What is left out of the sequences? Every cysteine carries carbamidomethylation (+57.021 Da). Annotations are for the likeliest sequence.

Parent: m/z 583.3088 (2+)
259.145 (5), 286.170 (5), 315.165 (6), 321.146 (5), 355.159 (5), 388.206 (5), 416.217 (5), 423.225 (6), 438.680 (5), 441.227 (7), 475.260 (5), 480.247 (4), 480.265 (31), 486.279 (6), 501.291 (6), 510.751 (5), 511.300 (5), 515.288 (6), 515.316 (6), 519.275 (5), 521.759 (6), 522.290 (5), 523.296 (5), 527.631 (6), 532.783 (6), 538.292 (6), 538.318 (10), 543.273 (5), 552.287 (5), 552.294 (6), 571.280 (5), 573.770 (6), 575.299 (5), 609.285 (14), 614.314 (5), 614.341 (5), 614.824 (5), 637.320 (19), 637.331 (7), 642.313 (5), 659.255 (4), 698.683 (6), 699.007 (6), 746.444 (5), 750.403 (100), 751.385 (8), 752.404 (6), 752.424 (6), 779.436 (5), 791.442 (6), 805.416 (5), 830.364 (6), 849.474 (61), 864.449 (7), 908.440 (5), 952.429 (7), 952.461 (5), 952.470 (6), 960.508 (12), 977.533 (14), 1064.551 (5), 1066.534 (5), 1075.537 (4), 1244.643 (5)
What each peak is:
y3	423.225
y4	522.290
y5	637.320
y6	750.403
y7	849.474
y8	977.533
y9	1064.551
y9++	532.783
b4	416.217
y8-NH3	960.508
y8-H2O++	480.265
int. SQV	315.165
Shortlist:
- TSQVIDVFEK: very high
PTMs: none | Elemental formula: C52H84N12O18 | Monoisotopic mass: 1164.6027 Da | Matched intensity: 47% | Bond coverage: 7 of 9 | Protein: Large ribosomal subunit protein uL4 (rpl4, A0ABY6HSE1) | Taxon: Candidatus Lokiarchaeum

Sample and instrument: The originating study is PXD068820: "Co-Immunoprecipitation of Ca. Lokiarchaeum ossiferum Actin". The sample was prepared from Candidatus Lokiarchaeum ossiferum. Recorded for this sample: material: formaldehyde-crosslinked cell lysate; treatment: anti-Lokiactin antibody pull-down; extract: immunoprecipitation, on-bead digest. Digestion was done with trypsin. For these measurements the instrument was timsTOF HT.